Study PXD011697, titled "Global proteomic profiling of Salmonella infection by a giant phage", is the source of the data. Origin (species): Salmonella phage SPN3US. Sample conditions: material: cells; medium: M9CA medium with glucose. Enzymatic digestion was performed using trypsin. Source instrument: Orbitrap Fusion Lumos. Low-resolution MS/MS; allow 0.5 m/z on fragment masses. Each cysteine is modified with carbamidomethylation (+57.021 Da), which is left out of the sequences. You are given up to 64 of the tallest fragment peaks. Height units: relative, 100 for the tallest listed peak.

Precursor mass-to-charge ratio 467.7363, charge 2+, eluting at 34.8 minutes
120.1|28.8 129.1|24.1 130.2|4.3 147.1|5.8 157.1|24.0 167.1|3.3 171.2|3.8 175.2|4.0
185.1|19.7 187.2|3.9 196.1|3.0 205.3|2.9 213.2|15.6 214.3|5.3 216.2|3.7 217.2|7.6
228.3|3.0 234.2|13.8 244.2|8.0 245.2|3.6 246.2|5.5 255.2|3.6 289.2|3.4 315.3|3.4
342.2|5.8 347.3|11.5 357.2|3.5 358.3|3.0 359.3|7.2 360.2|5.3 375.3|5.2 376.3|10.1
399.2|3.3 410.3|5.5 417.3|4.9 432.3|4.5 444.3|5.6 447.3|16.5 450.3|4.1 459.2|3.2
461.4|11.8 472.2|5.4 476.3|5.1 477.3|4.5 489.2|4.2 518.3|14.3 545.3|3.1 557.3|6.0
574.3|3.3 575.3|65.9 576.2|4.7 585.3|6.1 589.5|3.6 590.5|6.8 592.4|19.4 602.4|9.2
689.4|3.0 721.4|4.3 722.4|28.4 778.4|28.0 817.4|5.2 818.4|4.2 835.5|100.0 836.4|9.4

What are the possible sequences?
VGGEMNLSK (prob. 99%)

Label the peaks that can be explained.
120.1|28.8[none] 129.1|24.1[a2+ or y1-H2O+] 130.2|4.3[none] 147.1|5.8[y1+] 157.1|24.0[b2+] 167.1|3.3[none] 171.2|3.8[none] 175.2|4.0[none]
185.1|19.7[none] 187.2|3.9[none] 196.1|3.0[b3-H2O+] 205.3|2.9[none] 213.2|15.6[none] 214.3|5.3[none] 216.2|3.7[y2-H2O+] 217.2|7.6[y2-NH3+]
228.3|3.0[none] 234.2|13.8[y2+] 244.2|8.0[none] 245.2|3.6[none] 246.2|5.5[none] 255.2|3.6[none] 289.2|3.4[none] 315.3|3.4[none]
342.2|5.8[none] 347.3|11.5[y3+] 357.2|3.5[none] 358.3|3.0[none] 359.3|7.2[none] 360.2|5.3[none] 375.3|5.2[none] 376.3|10.1[none]
399.2|3.3[none] 410.3|5.5[none] 417.3|4.9[none] 432.3|4.5[none] 444.3|5.6[y4-NH3+] 447.3|16.5[none] 450.3|4.1[none] 459.2|3.2[none]
461.4|11.8[y4+] 472.2|5.4[none] 476.3|5.1[none] 477.3|4.5[none] 489.2|4.2[none] 518.3|14.3[none] 545.3|3.1[none] 557.3|6.0[none]
574.3|3.3[y5-H2O+] 575.3|65.9[y5-NH3+] 576.2|4.7[y5-NH3+ M+1] 585.3|6.1[none] 589.5|3.6[none] 590.5|6.8[none] 592.4|19.4[y5+] 602.4|9.2[none]
689.4|3.0[none] 721.4|4.3[y6+] 722.4|28.4[none] 778.4|28.0[y7+] 817.4|5.2[y8-H2O+] 818.4|4.2[none] 835.5|100.0[y8+] 836.4|9.4[y8+ M+1]

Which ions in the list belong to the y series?
y1, y2, y3, y4, y5, y6, y7 and y8.

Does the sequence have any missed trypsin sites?
Missed cleavages: none.